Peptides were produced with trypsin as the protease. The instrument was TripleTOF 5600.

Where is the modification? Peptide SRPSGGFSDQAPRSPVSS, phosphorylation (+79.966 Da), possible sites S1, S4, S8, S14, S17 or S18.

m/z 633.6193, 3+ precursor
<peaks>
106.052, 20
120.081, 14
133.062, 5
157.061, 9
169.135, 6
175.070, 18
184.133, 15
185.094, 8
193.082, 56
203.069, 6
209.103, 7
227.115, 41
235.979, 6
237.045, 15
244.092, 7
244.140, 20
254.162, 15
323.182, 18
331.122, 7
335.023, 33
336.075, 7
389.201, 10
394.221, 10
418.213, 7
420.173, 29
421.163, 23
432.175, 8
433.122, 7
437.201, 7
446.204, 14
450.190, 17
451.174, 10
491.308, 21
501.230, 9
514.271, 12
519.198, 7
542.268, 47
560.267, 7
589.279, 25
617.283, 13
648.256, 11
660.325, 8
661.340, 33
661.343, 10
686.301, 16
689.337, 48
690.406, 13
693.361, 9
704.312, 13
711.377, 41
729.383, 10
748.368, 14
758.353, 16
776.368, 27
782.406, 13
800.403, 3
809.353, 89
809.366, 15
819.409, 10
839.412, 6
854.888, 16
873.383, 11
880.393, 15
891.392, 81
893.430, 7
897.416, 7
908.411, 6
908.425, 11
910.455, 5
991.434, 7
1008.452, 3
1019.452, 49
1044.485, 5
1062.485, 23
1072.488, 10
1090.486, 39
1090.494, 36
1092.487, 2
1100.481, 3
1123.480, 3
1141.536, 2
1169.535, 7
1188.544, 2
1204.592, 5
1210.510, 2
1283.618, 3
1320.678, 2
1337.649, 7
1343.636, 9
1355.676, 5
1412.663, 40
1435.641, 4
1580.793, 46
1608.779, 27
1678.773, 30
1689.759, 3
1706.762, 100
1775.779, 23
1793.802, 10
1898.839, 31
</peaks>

Ion(s) y2+ at 193.082, y4+ at 389.201 and b16+ at 1706.762: match for S14, no match for S17. Placement on S14 fits y2+ at 193.082, y4+ at 389.201 and b16+ at 1706.762; placement on S18 does not. ion(s): y7+ at 809.353, b9+ at 891.392 and b10+ at 1019.452 | fits: S14 | does not fit: S8. Site: S14. Peptide: SRPSGGFSDQAPRS[+79.9663]PVSS.

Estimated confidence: 99%
Identified fragments:
ion	m/z
immonium F	120.081
y2-H2O+	175.070
int PS	185.094
y2+	193.082
b2-NH3+	227.115
int DQ	244.092
b2+	244.140
int RP	254.162
b3-H2O+	323.182
y4+	389.201
int PRS[+79.9663]	421.163
b9-H2O++	437.201
b9++	446.204
b10-H2O++	501.230
a6+	514.271
b6+	542.268
int PRS[+79.9663]PV	617.283
a7+	661.343
b7+	689.337
int PRS[+79.9663]PVS	704.312
y7-H3PO4+	711.377
a8+	748.368
b8-H2O+	758.353
b8+	776.368
y8-H3PO4+	782.406
y7+	809.353
b9-H2O+	873.383
y8+	880.393
b9+	891.392
y9-NH3+	991.434
y9+	1008.452
b10+	1019.452
b11-H2O+	1072.488
b11+	1090.494
y10+	1123.480
b12-H2O+	1169.535
y11+	1210.510
b13+	1343.636
b14-H3PO4+	1412.663
b16-H3PO4+	1608.779
a16+	1678.773
b16+	1706.762
b17-H2O+	1775.779
b17+	1793.802
precursor+	1898.839